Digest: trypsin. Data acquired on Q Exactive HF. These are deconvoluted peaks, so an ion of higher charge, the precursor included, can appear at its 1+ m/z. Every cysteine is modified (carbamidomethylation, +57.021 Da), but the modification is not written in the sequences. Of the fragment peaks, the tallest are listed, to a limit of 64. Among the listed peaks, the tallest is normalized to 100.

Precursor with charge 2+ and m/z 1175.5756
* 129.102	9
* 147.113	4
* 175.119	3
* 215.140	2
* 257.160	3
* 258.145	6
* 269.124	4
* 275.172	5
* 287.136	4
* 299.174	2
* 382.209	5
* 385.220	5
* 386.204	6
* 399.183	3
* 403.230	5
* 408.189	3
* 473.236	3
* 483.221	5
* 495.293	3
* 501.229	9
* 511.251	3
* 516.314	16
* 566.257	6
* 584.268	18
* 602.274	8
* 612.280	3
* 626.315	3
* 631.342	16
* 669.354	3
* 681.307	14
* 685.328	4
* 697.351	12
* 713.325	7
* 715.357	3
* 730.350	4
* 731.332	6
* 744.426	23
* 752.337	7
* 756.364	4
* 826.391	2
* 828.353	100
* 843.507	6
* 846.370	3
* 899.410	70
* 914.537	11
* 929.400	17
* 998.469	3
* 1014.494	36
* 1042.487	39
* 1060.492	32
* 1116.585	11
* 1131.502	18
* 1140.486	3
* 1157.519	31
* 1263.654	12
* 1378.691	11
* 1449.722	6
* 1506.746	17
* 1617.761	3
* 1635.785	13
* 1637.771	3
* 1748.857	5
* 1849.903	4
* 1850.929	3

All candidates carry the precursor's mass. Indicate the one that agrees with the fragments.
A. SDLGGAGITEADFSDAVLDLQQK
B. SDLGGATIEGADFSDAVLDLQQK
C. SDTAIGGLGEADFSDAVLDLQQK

B, sequence SDLGGATIEGADFSDAVLDLQQK.

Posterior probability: 0.99
Assignments: y1 +K = 147.113 | y2 +Q = 275.172 | y3 +Q = 403.230 | y4 +L = 516.314 | y5 +D = 631.342 | y6 +L = 744.426 | y7 +V = 843.507 | y8 +A = 914.537 | y10 +SD = 1116.585 | y11 +F = 1263.654 | y12 +D = 1378.691 | y13 +A = 1449.722 | y14 +G = 1506.746 | y15 +E = 1635.785 | y16 +I = 1748.857 | y17 +T = 1849.903 | b6 = 501.229 | b7 +T = 602.274 | b8 +I = 715.357 | y1-H2O = 129.102 | y2-H2O = 257.160 | y2-NH3 = 258.145 | y3-H2O = 385.220 | y3-NH3 = 386.204 | y15-H2O = 1617.761 | b6-H2O = 483.221 | b7-H2O = 584.268 | b8-H2O = 697.351 | b9-H2O = 826.391 | a6 = 473.236 | internal GGAT = 287.136 | internal LGGA = 299.174